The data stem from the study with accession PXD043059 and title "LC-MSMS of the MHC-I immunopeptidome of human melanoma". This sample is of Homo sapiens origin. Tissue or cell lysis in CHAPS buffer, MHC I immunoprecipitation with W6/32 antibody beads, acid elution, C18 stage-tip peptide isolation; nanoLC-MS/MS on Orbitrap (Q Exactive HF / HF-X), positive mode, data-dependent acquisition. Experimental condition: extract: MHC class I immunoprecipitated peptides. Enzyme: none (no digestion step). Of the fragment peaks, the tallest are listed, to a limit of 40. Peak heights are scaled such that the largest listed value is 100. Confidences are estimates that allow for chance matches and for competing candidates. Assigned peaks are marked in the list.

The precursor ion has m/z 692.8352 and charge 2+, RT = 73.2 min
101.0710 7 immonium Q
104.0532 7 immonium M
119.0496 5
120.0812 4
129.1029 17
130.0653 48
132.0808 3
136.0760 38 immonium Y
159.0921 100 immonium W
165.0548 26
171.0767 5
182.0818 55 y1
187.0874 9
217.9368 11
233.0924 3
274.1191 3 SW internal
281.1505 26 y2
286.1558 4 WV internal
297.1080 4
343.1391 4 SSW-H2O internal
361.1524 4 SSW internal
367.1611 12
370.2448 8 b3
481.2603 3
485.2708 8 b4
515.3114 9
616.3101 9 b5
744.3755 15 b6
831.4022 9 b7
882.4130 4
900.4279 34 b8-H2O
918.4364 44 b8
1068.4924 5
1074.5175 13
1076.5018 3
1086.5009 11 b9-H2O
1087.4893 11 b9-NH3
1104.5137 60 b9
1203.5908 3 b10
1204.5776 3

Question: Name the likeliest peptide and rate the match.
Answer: KQLDMQSSWVY
P(correct): 99%

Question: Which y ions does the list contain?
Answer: y1 and y2.

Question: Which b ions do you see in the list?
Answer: b3, b4, b5, b6, b7, b8, b9 and b10.

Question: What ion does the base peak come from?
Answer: Peak at m/z 159.0921, assigned immonium W: the immonium ion of tryptophan.

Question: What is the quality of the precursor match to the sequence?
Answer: With a calculated m/z of 692.8319, the error comes to +4.7 ppm.